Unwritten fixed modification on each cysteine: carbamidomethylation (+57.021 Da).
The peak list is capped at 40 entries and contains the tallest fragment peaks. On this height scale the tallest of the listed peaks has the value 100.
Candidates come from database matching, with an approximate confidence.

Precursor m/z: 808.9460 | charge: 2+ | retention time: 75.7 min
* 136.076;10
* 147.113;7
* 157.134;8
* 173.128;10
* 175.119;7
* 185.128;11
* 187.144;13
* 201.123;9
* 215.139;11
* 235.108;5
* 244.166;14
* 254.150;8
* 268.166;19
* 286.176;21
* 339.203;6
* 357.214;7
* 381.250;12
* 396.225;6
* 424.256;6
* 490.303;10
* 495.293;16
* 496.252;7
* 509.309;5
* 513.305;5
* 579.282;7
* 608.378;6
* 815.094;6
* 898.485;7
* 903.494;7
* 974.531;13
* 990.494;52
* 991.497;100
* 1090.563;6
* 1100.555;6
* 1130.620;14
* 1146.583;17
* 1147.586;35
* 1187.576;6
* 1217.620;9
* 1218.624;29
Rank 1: TIALRARNAEYNPK
Probability correct: 75%
Interpreted peaks: y1 147.113 | y2 244.166 | y8 991.497 | y8 2+ 496.252 | y10 1218.624 | b2 215.139 | b3 286.176 | b3-H2O 268.166 | b4-H2O 381.250 | a2 187.144 | internal IA-CO 157.134 | internal IA 185.128 | Imm-Y 136.076

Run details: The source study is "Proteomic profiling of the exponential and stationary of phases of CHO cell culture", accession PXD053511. The sample was taken from Cricetulus griseus. The protease used was trypsin. Which instrument and fragmentation? Orbitrap Eclipse and HCD.